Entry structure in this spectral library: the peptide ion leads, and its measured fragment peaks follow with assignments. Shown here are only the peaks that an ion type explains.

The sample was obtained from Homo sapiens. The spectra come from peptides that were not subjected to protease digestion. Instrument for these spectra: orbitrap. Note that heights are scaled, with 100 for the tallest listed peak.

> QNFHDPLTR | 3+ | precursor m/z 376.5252
84.0450 37 Q-NH3 immonium
86.0970 43 L/I immonium
88.0400 8 D immonium
101.0717 23 a(1)
110.0717 22 H immonium
120.0811 19 F immonium
175.1196 18 y(1)
186.1241 17 y(3)-H2O^2
253.0938 10 int(HD)
259.1409 6 y(2)-NH3
276.1674 45 y(2)
389.2524 19 y(3)
486.3045 100 y(4)
509.2253 19 b(4)-H2O
510.2104 8 b(4)-NH3
601.3315 15 y(5)
624.2519 26 b(5)-H2O
625.2371 30 b(5)-NH3
738.3923 18 y(6)
885.4574 7 y(7)
Certainty: confident

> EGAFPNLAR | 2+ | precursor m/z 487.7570
70.0658 14 P immonium
84.0451 2 E-H2O immonium
86.0971 9 L/I immonium
102.0554 3 a(1)
120.0811 52 F immonium
169.0614 3 b(2)-H2O
175.1195 6 y(1)
187.0719 6 b(2)
212.1035 7 int(PN)
240.0982 3 b(3)-H2O
246.1562 2 y(2)
258.1083 7 b(3)
277.1589 2 y(5)-NH3^2
325.1864 2 int(PNL)
473.2837 7 y(4)
553.3093 3 y(5)-NH3
570.3344 100 y(5)
717.4047 9 y(6)
788.4408 3 y(7)
Certainty: confident

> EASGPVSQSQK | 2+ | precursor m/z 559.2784
102.0556 6 a(1)
129.1029 19 y(1)-H2O
147.1132 9 y(1)
173.0923 26 a(2)
183.0764 16 b(2)-H2O
201.0875 14 b(2)
242.1148 7 int(SGP)
270.1114 9 b(3)-H2O
327.1307 7 b(4)-H2O
362.2061 15 y(3)
424.1844 5 b(5)-H2O
490.2634 6 y(4)
577.2946 85 y(5)
676.3644 18 y(6)
773.4167 100 y(7)
830.4390 34 y(8)
917.4675 41 y(9)
Certainty: confident